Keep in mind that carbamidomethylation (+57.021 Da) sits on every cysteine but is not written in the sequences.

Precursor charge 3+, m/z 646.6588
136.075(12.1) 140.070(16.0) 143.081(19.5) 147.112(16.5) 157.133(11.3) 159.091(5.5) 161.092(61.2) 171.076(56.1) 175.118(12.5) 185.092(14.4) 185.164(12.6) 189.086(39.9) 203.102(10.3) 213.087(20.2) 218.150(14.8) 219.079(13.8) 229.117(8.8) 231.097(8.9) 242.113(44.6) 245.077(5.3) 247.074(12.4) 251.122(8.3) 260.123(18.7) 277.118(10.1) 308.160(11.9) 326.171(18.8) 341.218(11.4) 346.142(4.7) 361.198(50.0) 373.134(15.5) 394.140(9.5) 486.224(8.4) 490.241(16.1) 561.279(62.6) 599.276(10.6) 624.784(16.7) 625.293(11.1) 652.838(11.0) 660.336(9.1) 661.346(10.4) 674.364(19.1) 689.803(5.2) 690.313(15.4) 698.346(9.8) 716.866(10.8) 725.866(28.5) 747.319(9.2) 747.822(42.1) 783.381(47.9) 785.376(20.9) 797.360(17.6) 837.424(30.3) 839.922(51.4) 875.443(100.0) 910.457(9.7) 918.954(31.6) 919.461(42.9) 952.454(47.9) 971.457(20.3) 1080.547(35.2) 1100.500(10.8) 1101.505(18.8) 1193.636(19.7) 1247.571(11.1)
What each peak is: 175.118 y1; 361.198 y2; 490.241 y3; 561.279 y4; 674.364 y5; 837.424 y6; 952.454 y7; 1080.547 y8; 1193.636 y9; 661.346 y10^2+; 725.866 y11^2+; 783.381 y12^2+; 839.922 y13^2+; 875.443 y14^2+; 918.954 y15^2+; 189.086 b2; 260.123 b3; 652.838 y10-NH3^2+; 716.866 y11-H2O^2+; 910.457 y15-NH3^2+; 171.076 b2-H2O; 242.113 b3-H2O; 1247.571 b11-NH3; 161.092 a2; 229.117 int LD; 245.077 int DE; 373.134 int DEQ; 136.075 imm(Y); 159.091 imm(W); 919.461 y15^2+ iso1
Ranking:
1) TSALDEQLKDYIAEWR | 99%
PTMs: none; Molecular formula: C86H132N22O29; Theoretical neutral mass: 1936.9531 Da; Bonds covered: 15 of 15; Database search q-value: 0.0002; Observed mass: 1936.955 Da; Order not shown by the fragments: none

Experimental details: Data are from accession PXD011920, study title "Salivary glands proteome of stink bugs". Experimental condition: material: salivary glands (mature females); extract: soluble protein, trypsin digest. The digesting enzyme was trypsin. Measurements were performed with Q Exactive Plus as the instrument.